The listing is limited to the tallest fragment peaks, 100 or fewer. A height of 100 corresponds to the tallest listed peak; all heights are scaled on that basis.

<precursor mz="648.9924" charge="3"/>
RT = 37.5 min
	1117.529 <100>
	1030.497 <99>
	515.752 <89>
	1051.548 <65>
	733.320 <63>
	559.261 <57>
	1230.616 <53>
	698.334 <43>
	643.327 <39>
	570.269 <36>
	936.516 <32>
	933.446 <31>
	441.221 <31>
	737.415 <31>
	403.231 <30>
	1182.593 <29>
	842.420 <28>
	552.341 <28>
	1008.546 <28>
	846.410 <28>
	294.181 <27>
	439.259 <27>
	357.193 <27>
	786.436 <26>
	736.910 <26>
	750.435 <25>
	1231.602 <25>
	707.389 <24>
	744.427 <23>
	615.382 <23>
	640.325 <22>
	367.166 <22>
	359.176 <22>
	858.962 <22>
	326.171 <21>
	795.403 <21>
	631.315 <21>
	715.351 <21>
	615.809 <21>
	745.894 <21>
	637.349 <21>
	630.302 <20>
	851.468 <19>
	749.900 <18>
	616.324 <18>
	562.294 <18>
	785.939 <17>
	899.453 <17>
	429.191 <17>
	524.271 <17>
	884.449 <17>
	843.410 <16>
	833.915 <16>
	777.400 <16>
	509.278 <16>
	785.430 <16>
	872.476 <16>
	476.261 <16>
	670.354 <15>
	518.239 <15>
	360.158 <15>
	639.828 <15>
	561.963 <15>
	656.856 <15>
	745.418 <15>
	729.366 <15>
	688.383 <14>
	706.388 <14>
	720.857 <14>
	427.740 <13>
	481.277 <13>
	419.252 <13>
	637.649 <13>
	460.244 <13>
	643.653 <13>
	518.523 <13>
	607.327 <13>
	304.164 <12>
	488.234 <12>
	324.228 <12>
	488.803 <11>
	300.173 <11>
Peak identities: 304.164 (y2), 357.193 (b3), 359.176 (internal-LMN), 367.166 (y5++), 441.221 (y3), 488.234 (b4), 515.752 (y8++), 559.261 (y9++), 570.269 (y4), 615.809 (y10++), 643.327 (precursor-NH3+++), 698.334 (b6-NH3), 715.351 (b6), 720.857 (y12-NH3++), 729.366 (y12++), 733.320 (y5), 842.420 (y14-H2O++), 846.410 (y6), 933.446 (y7), 1030.497 (y8), 1117.529 (y9), 1230.616 (y10)
Best candidate: WGLMNILSPSLYEHER (99%)
Mods: none | Formula: C88H133N23O25S | Precursor error: -0.5 ppm | Bonds covered: 11 of 15 | Protein match: DNA gyrase subunit A (gyrA, Q1DE91) | Taxon: Myxococcus xanthus | Neutral mass: 1943.955 Da | Residues the ladder does not order: W1-L3, N5-I6, E15-R16
Likely interfering peptide: IMDWLITEFK (2+, m/z 648.34): 294.181 (y2), 360.158 (b3), 524.271 (y4), 936.516 (y7), 1051.548 (y8), 1182.593 (y9)

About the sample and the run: Organism of origin: Myxococcus xanthus. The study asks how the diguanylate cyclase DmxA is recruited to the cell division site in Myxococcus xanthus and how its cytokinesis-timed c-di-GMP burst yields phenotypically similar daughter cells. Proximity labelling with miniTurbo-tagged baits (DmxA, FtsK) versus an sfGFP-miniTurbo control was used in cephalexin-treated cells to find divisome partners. Recorded for this sample: material: cells; treatment: biotin 100 µM and cephalexin 35 µg/ml; time: 4 h; medium: 1% CTT liquid medium; extract: streptavidin enrichment of biotinylated proteins, on-bead tryptic digest. Protein digestion was performed with trypsin. Precursors were fragmented using HCD; instrument: Orbitrap Exploris 480.